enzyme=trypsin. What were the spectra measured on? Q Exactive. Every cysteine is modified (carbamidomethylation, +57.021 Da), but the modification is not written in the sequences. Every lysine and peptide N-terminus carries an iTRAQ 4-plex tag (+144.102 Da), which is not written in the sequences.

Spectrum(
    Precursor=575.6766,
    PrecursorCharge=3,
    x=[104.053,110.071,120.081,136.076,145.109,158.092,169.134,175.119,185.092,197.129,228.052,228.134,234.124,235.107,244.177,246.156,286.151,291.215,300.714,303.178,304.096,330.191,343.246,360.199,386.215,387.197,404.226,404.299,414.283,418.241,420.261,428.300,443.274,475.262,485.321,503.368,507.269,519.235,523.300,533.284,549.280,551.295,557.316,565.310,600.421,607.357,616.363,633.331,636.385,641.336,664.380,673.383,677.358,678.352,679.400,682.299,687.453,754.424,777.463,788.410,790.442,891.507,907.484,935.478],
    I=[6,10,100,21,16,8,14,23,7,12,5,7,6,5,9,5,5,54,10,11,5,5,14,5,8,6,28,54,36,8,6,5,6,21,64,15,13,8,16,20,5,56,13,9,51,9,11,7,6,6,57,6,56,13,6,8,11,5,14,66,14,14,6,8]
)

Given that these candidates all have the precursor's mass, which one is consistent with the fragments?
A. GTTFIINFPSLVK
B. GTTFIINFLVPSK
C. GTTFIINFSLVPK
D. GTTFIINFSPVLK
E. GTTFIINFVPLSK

Option: D; peptide: GTTFIINFSPVLK. b and y ions with a match: 9 for A, 8 for B, 10 for C, 12 for D and 8 for E.

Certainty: confident, 99%
Fragment matches:
291.215,y1
404.299,y2
503.368,y3
600.421,y4
300.714,y4^2+
687.453,y5
303.178,b2
404.226,b3
551.295,b4
664.380,b5
777.463,b6
891.507,b7
386.215,b3-H2O
533.284,b4-H2O
523.300,a4
636.385,a5
169.134,internal PV-CO
185.092,internal SP
197.129,internal PV
228.134,internal IN
235.107,internal FS
120.081,immonium F
145.109,tag ion